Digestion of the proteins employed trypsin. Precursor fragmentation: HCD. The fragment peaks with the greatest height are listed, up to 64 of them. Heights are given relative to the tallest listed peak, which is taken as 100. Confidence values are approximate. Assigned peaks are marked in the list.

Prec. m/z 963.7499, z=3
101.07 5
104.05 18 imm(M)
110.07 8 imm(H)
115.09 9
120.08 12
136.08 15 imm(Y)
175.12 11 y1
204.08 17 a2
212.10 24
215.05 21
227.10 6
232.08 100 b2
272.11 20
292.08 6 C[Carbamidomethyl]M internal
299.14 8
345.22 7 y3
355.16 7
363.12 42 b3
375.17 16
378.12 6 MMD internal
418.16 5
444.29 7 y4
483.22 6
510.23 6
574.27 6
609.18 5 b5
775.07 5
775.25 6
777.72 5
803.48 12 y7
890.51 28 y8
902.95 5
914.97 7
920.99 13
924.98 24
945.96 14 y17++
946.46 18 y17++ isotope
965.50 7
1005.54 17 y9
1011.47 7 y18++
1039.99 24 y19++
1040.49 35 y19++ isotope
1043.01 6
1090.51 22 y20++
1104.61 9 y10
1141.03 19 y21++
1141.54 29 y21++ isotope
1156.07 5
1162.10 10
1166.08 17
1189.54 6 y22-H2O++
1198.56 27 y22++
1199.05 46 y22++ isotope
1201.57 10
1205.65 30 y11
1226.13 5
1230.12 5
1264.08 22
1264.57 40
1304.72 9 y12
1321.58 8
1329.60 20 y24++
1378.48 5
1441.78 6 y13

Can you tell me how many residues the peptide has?
26 residues in total.

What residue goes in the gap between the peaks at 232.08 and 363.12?
Taking the difference yields 131.04, in agreement with methionine (M), residue mass 131.04.

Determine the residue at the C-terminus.
Residue: arginine (R).

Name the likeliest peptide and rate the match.
AC[Carbamidomethyl]MMDTTGMSC[Carbamidomethyl]SDHVTVDSPYVVAVR, 0.99